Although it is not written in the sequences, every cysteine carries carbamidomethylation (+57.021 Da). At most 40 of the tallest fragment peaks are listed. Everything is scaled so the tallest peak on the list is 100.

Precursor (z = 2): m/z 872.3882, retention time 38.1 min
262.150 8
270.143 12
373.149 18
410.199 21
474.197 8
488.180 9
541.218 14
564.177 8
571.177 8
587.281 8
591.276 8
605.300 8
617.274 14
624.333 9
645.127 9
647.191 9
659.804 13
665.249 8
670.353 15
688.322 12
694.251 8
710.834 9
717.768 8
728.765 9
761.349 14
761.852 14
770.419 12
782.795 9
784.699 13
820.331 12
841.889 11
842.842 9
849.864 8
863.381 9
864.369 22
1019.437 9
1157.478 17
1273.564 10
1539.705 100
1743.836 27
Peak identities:
| m/z | ion |
|---|---|
| 262.150 | y2 |
| 270.143 | int. PAT |
| 373.149 | b4 |
| 410.199 | b5-CH4SO |
| 474.197 | b5 |
| 587.281 | b6 |
| 624.333 | b7-CH4SO |
| 688.322 | b7 |
| 761.349 | y13-H2O²⁺ |
| 761.852 | y13-NH3²⁺ |
| 863.381 | prec-H2O²⁺ |
| 1157.478 | y9 |
| 1539.705 | y13 |
Possible peptides:
#1 GM[+15.9949]PATLTCEYQVDSR | 90%
Modified residues: oxidation on M2; Molecular formula: C71H114N20O27S2; Mass error: +0.8 ppm; Intensity explained: 46%; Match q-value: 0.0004; Observed mass: 1742.762 Da

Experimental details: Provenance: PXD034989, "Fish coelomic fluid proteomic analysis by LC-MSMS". The study characterises the proteome of rainbow trout coelomic fluid and looks for proteins that explain why salmonid eggs stay viable after ovulation. Coelomic fluid from three salmonid species was compared with ovarian fluid from non-salmonid fishes. Rainbow trout coelomic fluid was also fractionated by gel filtration and anion exchange, and the fractions that preserved egg viability were analysed. Digested with trypsin. The instrument in this experiment was timsTOF Pro.